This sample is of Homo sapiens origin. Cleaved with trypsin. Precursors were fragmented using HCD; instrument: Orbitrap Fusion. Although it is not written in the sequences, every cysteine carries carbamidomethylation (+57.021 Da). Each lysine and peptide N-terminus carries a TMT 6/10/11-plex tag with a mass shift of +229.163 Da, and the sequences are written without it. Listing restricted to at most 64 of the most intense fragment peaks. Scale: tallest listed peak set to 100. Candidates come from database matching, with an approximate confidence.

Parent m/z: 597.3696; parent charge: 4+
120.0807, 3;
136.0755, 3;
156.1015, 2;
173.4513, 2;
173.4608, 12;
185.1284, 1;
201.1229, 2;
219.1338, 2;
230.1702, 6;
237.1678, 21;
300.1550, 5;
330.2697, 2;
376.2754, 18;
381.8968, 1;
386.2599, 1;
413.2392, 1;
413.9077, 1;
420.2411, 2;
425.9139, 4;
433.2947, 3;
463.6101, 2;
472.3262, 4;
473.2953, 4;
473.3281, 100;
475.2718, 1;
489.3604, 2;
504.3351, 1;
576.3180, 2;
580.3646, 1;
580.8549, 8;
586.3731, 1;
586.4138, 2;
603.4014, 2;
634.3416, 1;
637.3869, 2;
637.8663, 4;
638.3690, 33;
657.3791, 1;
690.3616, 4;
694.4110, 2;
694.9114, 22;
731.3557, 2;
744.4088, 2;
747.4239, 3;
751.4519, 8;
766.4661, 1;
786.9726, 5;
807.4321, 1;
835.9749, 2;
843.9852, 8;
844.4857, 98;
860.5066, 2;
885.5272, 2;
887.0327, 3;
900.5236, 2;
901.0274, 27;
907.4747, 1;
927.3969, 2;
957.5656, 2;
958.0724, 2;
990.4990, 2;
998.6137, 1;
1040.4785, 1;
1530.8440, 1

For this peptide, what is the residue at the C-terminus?
Lysine, K.

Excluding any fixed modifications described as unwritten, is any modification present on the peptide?
None to report.

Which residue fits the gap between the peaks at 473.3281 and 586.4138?
The two peaks differ by 113.0857; this matches leucine or isoleucine (L/I), residue mass 113.0841.

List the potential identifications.
* ASSTNLKDILADLIPK [near certain]

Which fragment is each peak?
185.1284 [LA internal], 230.1702 [whole tag], 237.1678 [y2^2+], 300.1550 [LAD internal], 376.2754 [y1], 413.2392 [DILA internal], 473.2953 [KD internal], 473.3281 [y2], 475.2718 [b3], 576.3180 [b4], 580.8549 [b7^2+], 586.3731 [LKD internal], 586.4138 [y3], 638.3690 [b8^2+], 690.3616 [b5], 694.9114 [b9^2+], 751.4519 [b10^2+], 786.9726 [b11^2+], 835.9749 [b12-17^2+], 844.4857 [b12^2+], 901.0274 [b13^2+], 957.5656 [b14^2+], 958.0724 [b14^2+ isotope]

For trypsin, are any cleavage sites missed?
1 found, after K7.

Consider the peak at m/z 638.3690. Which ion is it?
m/z 638.3690, ion b8^2+, the first 8 residues (ASSTNLKD), charge 2+.

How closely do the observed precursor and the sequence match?
Theoretical m/z = 597.3686, thus error = +1.7 ppm.

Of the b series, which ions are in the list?
b3, b4, b5, b7, b8, b9, b10, b11, b12, b13 and b14.